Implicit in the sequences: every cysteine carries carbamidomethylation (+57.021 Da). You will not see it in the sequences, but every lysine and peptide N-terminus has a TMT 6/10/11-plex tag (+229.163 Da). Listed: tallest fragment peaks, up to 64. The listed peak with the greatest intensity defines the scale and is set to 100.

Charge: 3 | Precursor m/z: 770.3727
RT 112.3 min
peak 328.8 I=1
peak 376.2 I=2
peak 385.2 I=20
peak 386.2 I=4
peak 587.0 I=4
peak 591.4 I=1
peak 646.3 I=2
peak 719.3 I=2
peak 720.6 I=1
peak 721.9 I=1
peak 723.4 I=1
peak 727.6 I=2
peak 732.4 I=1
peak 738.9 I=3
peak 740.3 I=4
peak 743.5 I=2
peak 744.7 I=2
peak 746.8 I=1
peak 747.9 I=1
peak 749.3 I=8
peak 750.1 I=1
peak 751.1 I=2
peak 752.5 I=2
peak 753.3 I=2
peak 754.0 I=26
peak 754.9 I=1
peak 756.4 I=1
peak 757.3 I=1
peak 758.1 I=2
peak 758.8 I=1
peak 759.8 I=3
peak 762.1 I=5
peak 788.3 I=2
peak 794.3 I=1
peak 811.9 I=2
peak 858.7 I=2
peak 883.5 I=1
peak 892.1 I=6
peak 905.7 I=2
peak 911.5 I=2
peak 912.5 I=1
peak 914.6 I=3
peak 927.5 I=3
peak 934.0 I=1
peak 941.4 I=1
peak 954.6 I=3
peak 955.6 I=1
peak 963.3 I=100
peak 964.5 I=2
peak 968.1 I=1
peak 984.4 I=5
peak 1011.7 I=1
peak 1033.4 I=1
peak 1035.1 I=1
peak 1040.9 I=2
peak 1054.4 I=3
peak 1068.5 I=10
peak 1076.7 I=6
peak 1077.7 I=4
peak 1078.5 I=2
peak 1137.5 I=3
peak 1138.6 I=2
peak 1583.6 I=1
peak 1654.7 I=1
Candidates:
- ITFCCPESWNERDPIR, probability 99%
Mods: only the fixed ones | Calculated mass: 2308.0932 Da | Error: +1.3 ppm | Share of listed intensity explained: 60% | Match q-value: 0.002 | Protein's organism: Homo sapiens | Precursor neutral mass: 2308.096 Da | Stretches of unproven order: T2-E7, S8-D13, P14-R16
Annotation: 963.3 [b13(2+)] | 754.0 [b10-H2O(2+)] | 385.2 [y3] | 1068.5 [b15(2+) or y8-NH3] | 984.4 [y15(2+)] | 386.2 [y3 13C] | 587.0 [y9(2+)] | 1137.5 [b7] | 1138.6 [b7 13C]

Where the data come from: Sample origin: Homo sapiens. Experimental condition: run type: fraction series; strain: Jurkat; material: cells; health: T-cell acute lymphoblastic leukemia cell line; time: 4 hours; tmt channels: vehicle (DMSO) x3, ALV1 1 µM, ALV2 1 µM; fraction: 1. Protein digestion was performed with trypsin. The measurements used Orbitrap Fusion Lumos as the mass spectrometer and CID for fragmentation. Low-resolution MS/MS; allow 0.5 m/z on fragment masses.